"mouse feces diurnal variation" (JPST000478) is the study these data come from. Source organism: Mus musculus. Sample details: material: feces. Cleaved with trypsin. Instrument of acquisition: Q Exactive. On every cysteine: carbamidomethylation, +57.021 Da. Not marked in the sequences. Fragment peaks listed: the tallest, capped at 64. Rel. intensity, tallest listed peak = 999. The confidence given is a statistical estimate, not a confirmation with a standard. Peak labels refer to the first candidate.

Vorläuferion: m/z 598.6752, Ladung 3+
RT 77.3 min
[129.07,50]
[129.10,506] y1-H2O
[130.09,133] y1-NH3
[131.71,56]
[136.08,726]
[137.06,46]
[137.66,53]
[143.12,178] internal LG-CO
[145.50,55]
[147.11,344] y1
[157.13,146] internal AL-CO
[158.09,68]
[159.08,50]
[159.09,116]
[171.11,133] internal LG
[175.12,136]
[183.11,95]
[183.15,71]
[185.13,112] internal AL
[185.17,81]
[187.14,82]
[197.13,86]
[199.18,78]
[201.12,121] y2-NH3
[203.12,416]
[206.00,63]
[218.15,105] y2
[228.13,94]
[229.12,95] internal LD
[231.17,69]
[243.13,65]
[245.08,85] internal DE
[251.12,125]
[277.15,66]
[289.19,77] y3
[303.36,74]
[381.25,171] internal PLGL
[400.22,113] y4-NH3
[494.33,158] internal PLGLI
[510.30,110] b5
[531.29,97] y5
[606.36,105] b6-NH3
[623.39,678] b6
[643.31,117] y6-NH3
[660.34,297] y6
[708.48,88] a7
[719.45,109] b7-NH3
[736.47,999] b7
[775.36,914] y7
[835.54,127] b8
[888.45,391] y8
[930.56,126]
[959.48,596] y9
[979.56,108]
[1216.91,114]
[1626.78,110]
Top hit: KNPLGLIVALDENQAAK
Match confidence: near certain
Lower-ranked matches: nothing close
Share of listed intensity explained: 68%; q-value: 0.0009; Protein: Sucrase-isomaltase, intestinal (Sis, F8VQM5); Location: 801-817; Neutral mass: 1793.004 Da; Residues the ladder does not order: K1-G5, N13-Q14